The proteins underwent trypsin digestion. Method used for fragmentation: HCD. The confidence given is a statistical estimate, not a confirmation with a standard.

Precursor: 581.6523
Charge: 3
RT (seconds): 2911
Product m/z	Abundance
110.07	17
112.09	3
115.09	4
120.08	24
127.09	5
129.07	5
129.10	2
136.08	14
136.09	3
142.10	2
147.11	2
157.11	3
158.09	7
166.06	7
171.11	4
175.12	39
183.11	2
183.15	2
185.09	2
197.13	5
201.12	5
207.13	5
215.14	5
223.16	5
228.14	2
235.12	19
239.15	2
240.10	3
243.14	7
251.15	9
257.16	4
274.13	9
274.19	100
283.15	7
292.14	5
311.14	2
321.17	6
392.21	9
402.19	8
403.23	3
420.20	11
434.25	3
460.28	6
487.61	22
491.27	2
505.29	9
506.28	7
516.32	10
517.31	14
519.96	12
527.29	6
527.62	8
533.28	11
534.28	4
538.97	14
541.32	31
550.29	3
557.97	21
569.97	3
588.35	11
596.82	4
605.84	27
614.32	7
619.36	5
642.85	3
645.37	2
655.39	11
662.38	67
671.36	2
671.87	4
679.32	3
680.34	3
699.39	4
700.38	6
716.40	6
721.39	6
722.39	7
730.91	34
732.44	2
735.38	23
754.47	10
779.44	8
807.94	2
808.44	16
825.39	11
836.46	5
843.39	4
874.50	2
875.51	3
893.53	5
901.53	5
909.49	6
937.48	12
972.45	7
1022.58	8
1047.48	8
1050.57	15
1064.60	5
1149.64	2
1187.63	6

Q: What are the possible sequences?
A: AGGPHLEYFVRLEVR
ID confidence: firm, 99%
Other contenders: none found

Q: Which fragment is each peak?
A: Imm-H at 110.07, Imm-R-NH3 at 112.09, Imm-F at 120.08, b2 at 129.07, Imm-Y at 136.08, y1-H2O at 157.11, a3 at 158.09, y1 at 175.12, int PH-CO at 207.13, int LE-CO at 215.14, int HL-CO at 223.16, int PH at 235.12, int LE at 243.14, int HL at 251.15, y2-NH3 at 257.16, y2 at 274.19, b4 at 283.15, int GPH at 292.14, int YF at 311.14, a5 at 392.21, b5-H2O at 402.19, y3 at 403.23, b5 at 420.20, a6 at 505.29, y4 at 516.32, y12^3 at 519.96, b6 at 533.28, y13^3 at 538.97, y8^2 at 541.32, y14^3 at 557.97, y9^2 at 605.84, b11^2 at 614.32, y5-NH3 at 655.39, y10^2 at 662.38, y11-NH3^2 at 722.39, y11^2 at 730.91, b13^2 at 735.38, y6-NH3 at 754.47, y12^2 at 779.44, y13^2 at 807.94, b8 at 825.39, y14^2 at 836.46, y7-NH3 at 901.53, b9 at 972.45, y8-NH3 at 1064.60